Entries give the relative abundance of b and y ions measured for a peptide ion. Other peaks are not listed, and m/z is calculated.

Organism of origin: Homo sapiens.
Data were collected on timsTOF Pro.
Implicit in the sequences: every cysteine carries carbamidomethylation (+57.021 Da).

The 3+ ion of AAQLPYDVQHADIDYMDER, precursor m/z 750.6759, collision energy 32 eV
271.140, 29 b3
304.162, 16 y2
357.150, 8 y5++
384.224, 24 b4
419.188, 10 y3
481.277, 13 b5
550.229, 12 y4
632.767, 19 y10++
655.312, 15 b12++
696.796, 18 y11++
713.292, 22 y5
746.330, 14 y12++
759.367, 7 b7
769.368, 15 b14++
803.844, 16 y13++
828.319, 17 y6
885.375, 26 y14++
933.902, 100 y15++
941.403, 20 y7
973.933, 8 b17++
990.444, 15 y16++
1054.473, 28 y17++
1056.430, 12 y8
1127.467, 10 y9
1264.526, 10 y10
1309.617, 13 b12
1392.585, 11 y11

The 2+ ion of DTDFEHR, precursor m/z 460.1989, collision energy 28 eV
312.178, 52 y2
332.109, 40 b3
441.220, 51 y3
588.289, 48 y4
703.316, 100 y5
804.363, 44 y6

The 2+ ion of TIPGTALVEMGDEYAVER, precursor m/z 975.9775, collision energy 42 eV
403.230, 66 y3
753.451, 6 b8
766.373, 40 y6
881.400, 27 y7
938.421, 81 y8
1069.462, 23 y9
1198.505, 100 y10
1297.573, 44 y11

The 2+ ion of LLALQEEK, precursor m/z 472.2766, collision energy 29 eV
276.155, 44 y2
298.213, 47 b3
405.198, 49 y3
533.257, 100 y4
646.341, 79 y5
717.378, 83 y6
830.462, 32 y7

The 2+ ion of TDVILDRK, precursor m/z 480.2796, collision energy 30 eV
217.082, 21 b2
303.214, 14 y2
316.150, 17 b3
418.241, 11 y3
429.234, 15 b4
531.325, 92 y4
644.409, 100 y5
743.477, 34 y6
858.504, 11 y7

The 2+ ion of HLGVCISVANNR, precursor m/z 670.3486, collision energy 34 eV
567.271, 76 b5
660.342, 66 y6
680.355, 92 b6
933.457, 100 y8
1032.526, 49 y9
1089.547, 73 y10
1202.631, 58 y11

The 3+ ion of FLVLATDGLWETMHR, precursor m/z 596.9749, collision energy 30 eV
261.160, 45 b2
360.228, 29 b3
486.740, 63 y7++
544.266, 71 y4
623.288, 68 y10++
658.806, 100 y11++
673.309, 81 y5
715.348, 66 y12++
764.882, 33 y13++
859.388, 39 y6
972.472, 26 y7
1029.493, 47 y8
1144.520, 21 y9
1245.568, 32 y10
1316.605, 34 y11

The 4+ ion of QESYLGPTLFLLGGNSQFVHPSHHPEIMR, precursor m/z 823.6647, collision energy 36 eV
503.748, 47 y8++
508.204, 20 b4
552.274, 39 y9++
620.804, 41 y10++
621.288, 26 b5
645.339, 26 y5
670.338, 36 y11++
678.309, 38 b6
782.398, 4 y6
807.902, 36 y13++
851.418, 26 y14++
876.410, 34 b8
936.950, 21 y16++
965.460, 100 y17++
989.494, 53 b9
1006.489, 34 y8
1022.003, 55 y18++
1078.545, 59 y19++
1103.542, 51 y9
1136.562, 3 b10
1152.079, 73 y20++
1240.600, 26 y10
1249.646, 16 b11

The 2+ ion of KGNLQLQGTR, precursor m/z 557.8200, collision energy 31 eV
333.188, 42 y3
461.247, 78 y4
541.309, 23 b5
574.331, 75 y5
702.389, 100 y6
815.473, 38 y7
839.473, 52 b8
929.516, 84 y8
986.538, 99 y9

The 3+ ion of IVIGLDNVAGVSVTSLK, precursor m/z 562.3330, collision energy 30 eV
347.229, 57 y3
383.265, 100 b4
448.277, 46 y4
496.349, 74 b5
547.345, 56 y5
634.377, 92 y6
725.419, 32 b7
733.445, 48 y7
790.467, 34 y8
824.488, 64 b8
861.504, 81 y9
1302.726, 42 y13

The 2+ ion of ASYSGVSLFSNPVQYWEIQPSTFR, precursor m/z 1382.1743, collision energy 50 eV
322.187, 26 y2
565.262, 64 b6
607.320, 91 y5
652.294, 100 b7
735.378, 71 y6
765.378, 96 b8
912.446, 64 b9
977.505, 24 y8
999.478, 10 b10
1113.521, 27 b11
1309.642, 33 b13
1326.648, 64 y10
1454.706, 13 y11

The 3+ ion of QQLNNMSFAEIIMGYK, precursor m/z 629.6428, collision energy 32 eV
370.208, 58 b3
498.238, 32 y4
598.294, 49 b5
611.322, 100 y5
724.406, 88 y6
853.449, 48 y7
924.486, 43 y8
1158.586, 19 y10
1163.515, 21 b10

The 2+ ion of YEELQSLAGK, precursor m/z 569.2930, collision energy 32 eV
204.134, 1 y2
275.171, 11 y3
293.113, 15 b2
388.255, 14 y4
422.156, 22 b3
475.287, 16 y5
535.240, 4 b4
603.346, 42 y6
663.298, 4 b5
716.430, 46 y7
750.330, 3 b6
845.473, 100 y8
863.415, 1 b7
934.452, 1 b8
974.515, 20 y9